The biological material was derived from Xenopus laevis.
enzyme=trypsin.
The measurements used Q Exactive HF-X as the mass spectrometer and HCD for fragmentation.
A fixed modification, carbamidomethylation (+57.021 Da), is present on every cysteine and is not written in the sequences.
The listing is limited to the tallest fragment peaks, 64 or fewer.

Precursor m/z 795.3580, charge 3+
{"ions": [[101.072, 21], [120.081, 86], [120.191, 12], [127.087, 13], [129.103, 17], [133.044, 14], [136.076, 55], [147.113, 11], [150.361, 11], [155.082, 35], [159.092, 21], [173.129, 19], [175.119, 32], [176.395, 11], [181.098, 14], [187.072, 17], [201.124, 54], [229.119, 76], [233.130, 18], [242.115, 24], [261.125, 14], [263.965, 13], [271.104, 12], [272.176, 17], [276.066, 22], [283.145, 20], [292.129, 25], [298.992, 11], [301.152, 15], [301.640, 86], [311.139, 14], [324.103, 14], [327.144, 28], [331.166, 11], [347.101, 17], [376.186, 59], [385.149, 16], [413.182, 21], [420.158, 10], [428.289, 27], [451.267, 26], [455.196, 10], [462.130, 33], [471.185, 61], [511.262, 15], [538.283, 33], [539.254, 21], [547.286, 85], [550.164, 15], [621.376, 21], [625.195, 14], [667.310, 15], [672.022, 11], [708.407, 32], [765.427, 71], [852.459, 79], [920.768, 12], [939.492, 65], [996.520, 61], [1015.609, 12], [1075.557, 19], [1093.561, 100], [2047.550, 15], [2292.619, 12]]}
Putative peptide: DLFYQYCDADPGSSGSGIYIR, probability 99%
Modified residues: only the fixed ones; Precursor error: +4.0 ppm; Backbone bonds with an ion: 13 of 20; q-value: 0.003; Measured neutral mass: 2383.052 Da
What each peak is:
  101.072 Imm-Q
  120.081 Imm-F
  127.087 internal PG-28
  133.044 Imm-C(cam)
  136.076 Imm-Y
  155.082 internal PG
  175.119 y_1
  187.072 internal DA
  201.124 a_2
  229.119 b_2
  242.115 internal PGS
  276.066 internal CD
  283.145 internal FY-28
  292.129 internal YQ
  311.139 internal FY
  324.103 internal YC
  347.101 internal CDA
  376.186 b_3
  451.267 y_3
  455.196 internal YQY
  462.130 internal CDAD
  538.283 y_11-18^2+
  539.254 b_4
  547.286 y_11^2+
  621.376 y_5
  667.310 b_5
  708.407 y_6
  765.427 y_7
  852.459 y_8
  939.492 y_9
  996.520 y_10
  1075.557 y_11-18
  1093.561 y_11